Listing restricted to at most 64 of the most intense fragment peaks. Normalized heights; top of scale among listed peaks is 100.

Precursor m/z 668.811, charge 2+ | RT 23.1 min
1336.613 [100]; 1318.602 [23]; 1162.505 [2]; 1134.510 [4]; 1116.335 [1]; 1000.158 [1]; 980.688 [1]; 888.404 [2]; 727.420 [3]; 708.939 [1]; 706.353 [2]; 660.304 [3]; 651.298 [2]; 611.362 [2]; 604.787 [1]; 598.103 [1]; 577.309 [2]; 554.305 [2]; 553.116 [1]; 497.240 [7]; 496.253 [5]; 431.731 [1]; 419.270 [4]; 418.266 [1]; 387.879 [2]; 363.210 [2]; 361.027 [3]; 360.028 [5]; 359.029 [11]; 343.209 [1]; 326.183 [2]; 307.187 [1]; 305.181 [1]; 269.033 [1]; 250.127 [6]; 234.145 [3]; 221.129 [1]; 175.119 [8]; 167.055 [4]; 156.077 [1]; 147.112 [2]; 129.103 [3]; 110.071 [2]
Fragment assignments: 175.119 [y1]; 343.209 [y3]; 577.309 [y5]; 706.353 [y6]; 431.731 [y7^2]; 496.253 [y8^2]; 1162.505 [b10]; 326.183 [y3-NH3]; 1134.510 [a10]; 660.304 [prec-NH3^2]; 1336.613 [prec]
Leading candidate: ESEERESFPAR
Estimated probability: 90%
PTMs: none
Share of listed intensity explained: 56%
Backbone bonds with an ion: 6 of 10
Order not shown by the fragments: E1-E3, S7-F8, P9-A10

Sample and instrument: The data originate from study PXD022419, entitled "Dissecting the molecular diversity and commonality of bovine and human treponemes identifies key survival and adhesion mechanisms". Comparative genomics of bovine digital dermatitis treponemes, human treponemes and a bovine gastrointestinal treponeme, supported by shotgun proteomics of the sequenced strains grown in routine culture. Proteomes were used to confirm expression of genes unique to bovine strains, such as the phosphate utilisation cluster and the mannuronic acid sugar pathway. Sample details: organism: Treponema phagedenis; material: cell pellet. The digestion used trypsin. Spectrometer: Q Exactive.